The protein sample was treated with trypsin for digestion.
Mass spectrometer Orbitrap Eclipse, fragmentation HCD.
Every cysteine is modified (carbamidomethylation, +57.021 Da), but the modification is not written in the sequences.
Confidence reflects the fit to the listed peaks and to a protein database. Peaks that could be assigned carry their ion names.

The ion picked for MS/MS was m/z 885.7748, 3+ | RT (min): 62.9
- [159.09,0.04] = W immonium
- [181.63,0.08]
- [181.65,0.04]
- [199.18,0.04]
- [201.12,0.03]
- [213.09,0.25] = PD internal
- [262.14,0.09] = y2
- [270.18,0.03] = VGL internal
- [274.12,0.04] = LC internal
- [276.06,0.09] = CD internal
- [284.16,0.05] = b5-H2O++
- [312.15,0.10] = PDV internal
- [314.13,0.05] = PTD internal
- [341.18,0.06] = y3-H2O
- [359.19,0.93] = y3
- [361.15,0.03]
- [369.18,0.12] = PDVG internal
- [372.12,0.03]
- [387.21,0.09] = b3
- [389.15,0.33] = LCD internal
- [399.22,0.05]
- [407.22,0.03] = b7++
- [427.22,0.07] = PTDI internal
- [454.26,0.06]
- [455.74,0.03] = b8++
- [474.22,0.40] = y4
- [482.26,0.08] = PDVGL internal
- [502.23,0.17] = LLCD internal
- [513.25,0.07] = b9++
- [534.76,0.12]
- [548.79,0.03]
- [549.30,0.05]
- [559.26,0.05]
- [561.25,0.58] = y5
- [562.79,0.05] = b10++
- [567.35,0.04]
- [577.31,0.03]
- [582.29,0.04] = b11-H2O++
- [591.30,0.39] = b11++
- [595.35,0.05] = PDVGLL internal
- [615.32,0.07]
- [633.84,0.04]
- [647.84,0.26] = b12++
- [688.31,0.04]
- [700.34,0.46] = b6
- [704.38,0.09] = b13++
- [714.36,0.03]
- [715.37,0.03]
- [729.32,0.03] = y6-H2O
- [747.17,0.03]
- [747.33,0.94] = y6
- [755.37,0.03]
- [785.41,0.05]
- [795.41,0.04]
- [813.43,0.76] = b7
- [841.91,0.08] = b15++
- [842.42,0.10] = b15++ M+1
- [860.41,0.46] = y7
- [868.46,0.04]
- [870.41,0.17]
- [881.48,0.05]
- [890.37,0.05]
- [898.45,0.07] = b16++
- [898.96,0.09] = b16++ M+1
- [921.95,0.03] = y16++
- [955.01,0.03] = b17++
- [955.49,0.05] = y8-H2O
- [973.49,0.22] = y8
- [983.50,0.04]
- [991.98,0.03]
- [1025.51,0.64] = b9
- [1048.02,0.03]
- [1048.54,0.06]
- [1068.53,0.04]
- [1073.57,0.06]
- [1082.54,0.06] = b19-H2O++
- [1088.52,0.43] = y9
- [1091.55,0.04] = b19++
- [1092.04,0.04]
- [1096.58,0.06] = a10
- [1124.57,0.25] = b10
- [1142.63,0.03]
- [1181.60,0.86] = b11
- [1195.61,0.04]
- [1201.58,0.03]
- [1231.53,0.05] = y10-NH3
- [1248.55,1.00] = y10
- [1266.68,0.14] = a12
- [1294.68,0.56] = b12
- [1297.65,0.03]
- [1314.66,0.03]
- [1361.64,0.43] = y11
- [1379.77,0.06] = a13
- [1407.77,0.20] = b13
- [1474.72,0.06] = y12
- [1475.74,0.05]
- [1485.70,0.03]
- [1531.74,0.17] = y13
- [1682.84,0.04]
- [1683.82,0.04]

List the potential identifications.
VMRPTDIPDVGLLCDLLWSDPDK - almost certain

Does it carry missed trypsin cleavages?
Zero.

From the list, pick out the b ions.
b3, b6, b7, b8, b9, b10, b11, b12, b13, b15, b16, b17 and b19.

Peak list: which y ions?
y2, y3, y4, y5, y6, y7, y8, y9, y10, y11, y12, y13 and y16.